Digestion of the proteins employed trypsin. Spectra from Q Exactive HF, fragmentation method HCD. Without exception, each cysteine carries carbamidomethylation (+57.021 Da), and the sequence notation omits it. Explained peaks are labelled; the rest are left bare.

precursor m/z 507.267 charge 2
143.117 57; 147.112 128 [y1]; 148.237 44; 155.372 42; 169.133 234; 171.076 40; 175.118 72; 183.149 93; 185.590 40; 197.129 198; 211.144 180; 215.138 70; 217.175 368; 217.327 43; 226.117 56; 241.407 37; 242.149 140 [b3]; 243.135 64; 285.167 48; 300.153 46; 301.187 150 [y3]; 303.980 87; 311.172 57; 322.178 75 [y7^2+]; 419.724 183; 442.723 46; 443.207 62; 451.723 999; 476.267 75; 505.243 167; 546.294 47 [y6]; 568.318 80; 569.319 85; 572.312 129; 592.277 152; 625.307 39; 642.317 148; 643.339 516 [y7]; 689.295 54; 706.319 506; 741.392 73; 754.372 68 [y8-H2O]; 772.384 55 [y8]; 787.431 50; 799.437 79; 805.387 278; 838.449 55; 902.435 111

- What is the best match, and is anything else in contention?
  AGLEPASSPGK
Assignment confidence: near certain

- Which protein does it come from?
  Nuclear receptor corepressor 2 (NCOR2, A0A3Q1MY21), residues 1991 to 2001.

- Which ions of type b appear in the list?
  b3.

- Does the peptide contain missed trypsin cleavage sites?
  None.